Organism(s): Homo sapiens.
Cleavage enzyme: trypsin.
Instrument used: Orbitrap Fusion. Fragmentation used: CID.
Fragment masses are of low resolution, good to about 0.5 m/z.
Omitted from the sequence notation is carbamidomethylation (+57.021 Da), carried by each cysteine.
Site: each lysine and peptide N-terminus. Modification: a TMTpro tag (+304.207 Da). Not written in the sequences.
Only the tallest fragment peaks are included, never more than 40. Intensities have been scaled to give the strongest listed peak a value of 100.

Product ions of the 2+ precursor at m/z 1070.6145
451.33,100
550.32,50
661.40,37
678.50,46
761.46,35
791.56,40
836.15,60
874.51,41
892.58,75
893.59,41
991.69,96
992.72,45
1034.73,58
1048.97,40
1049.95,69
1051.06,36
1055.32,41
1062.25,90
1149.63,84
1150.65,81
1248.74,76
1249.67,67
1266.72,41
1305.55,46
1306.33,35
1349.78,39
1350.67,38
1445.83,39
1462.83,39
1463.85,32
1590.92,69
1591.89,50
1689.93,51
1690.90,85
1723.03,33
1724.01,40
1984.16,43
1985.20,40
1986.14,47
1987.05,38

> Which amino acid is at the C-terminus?
K, lysine.

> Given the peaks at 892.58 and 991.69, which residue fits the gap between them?
Measured gap 99.11 versus residue mass 99.07: a match to valine (V).

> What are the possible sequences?
LSQQLCDVTLQVK
Assignment confidence: 99%

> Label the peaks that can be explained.
y1 451.33, y6 991.69, b7 1149.63, b8 1248.74, y5 892.58, b11 1590.92, b8 iso1 1249.67, b6 1034.73, b12 1689.93, y2 550.32, b11 iso1 1591.89, y3 678.50, y6 iso1 992.72, y8 1266.72, y5 iso1 893.59, b5 874.51, y4 791.56, y12 iso1 1724.01, b10 1462.83, b9 1349.78, b10-NH3 1445.83, b9 iso1 1350.67, b4 761.46, y12 1723.03, b10 iso1 1463.85

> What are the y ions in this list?
y1, y2, y3, y4, y5, y6, y8 and y12.

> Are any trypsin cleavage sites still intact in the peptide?
The peptide contains none.

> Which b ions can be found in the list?
b4, b5, b6, b7, b8, b9, b10, b11 and b12.